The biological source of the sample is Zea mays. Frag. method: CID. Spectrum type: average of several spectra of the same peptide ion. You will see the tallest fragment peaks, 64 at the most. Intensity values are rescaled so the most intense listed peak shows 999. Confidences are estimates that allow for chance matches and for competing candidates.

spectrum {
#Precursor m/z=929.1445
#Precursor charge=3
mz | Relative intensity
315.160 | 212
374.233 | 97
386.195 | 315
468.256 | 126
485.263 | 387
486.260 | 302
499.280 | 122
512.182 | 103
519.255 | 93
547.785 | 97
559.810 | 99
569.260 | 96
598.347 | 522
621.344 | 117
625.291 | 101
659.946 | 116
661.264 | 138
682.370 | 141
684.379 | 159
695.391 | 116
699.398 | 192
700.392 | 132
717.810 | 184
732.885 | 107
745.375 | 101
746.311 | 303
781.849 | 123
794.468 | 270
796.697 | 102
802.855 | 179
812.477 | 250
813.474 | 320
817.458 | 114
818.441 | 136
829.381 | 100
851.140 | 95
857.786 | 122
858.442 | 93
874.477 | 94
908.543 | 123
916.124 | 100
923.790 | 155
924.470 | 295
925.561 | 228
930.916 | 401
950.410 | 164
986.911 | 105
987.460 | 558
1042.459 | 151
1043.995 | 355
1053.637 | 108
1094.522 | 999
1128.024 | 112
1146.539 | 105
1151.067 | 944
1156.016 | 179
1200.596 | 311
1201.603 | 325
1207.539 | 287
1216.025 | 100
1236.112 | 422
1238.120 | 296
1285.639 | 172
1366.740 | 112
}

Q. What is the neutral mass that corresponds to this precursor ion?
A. It comes to 2784.412 Da, via (m/z − 1.00728) × 3.

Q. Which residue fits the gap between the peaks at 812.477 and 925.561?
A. The interval measures 113.084 and matches leucine or isoleucine (L/I), residue mass 113.084.

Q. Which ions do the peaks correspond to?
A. 1094.522 is y_19^2 | 1151.067 is y_20^2 | 987.460 is y_17^2 | 598.347 is b_6 | 1236.112 is y_22^2 | 930.916 is y_16^2 | 485.263 is b_5 | 1043.995 is y_18^2 | 386.195 is b_4 | 1200.596 is y_21^2 | 746.311 is y_13^2 | 794.468 is b_8-H2O | 812.477 is b_8 | 925.561 is b_9 | 315.160 is b_3 | 699.398 is b_7 | 717.810 is y_12^2 | 802.855 is y_14^2 | 1285.639 is y_23^2 | 682.370 is b_7-NH3 | 661.264 is y_11^2 | 700.392 is b_7 isotope | 908.543 is b_9-NH3 | 512.182 is internal HMQD

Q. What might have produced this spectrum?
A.
1. TNVAVLTILQQIGLHMQDGEFDNTK - confident

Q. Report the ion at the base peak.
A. Identity of m/z 1094.522: y_19^2 - the last 19 residues (TILQQIGLHMQDGEFDNTK), charge 2+.